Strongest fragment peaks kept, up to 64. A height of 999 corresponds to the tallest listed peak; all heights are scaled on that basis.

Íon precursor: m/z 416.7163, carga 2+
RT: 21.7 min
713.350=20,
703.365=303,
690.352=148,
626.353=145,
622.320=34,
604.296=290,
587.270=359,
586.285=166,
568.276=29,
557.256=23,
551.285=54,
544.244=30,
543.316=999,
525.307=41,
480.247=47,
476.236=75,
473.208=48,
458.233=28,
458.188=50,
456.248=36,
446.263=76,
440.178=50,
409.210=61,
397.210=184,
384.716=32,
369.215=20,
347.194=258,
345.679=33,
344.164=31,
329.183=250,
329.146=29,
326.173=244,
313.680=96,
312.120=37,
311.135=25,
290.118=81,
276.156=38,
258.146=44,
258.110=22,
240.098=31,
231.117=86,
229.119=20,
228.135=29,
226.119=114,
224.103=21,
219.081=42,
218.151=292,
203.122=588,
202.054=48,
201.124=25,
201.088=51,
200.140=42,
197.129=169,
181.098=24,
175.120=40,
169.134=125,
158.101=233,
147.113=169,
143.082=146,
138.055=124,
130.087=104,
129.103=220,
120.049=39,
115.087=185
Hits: {"AAM(+15.99)PVEAK": "99%"}
PTMs: oxidation on M3; Formula: C35H61N9O12S; Theoretical neutral mass: 831.4160 Da; Share of listed intensity explained: 54%; Bonds covered: 6 of 7; Organism: Homo sapiens; Precursor neutral mass: 831.418 Da; Stretches of unproven order: none
Explained peaks: y1+ = 147.113; y2+ = 218.151; y3+ = 347.194; y4+ = 446.263; y5+ = 543.316; y6+ = 690.352; y6++ = 345.679; b2+ = 143.082; b3+ = 290.118; y1-H2O+ = 129.103; y1-NH3+ = 130.087; y2-H2O+ = 200.140; y2-NH3+ = 201.124; y3-H2O+ = 329.183; y5-H2O+ = 525.307; y6-CH4SO+ = 626.353; y6-CH4SO++ = 313.680; b3-CH4SO+ = 226.119; b6-CH4SO+ = 551.285; b7-CH4SO+ = 622.320; a2+ = 115.087; precursor-CH4SO++ = 384.716; int(PVE) = 326.173; int(M(+15.99)PV) = 344.164; int(PVEA) = 397.210; int(M(+15.99)PVE) = 473.208

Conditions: Sample organism: Homo sapiens. Proteolysis: trypsin. The method of fragmentation was HCD.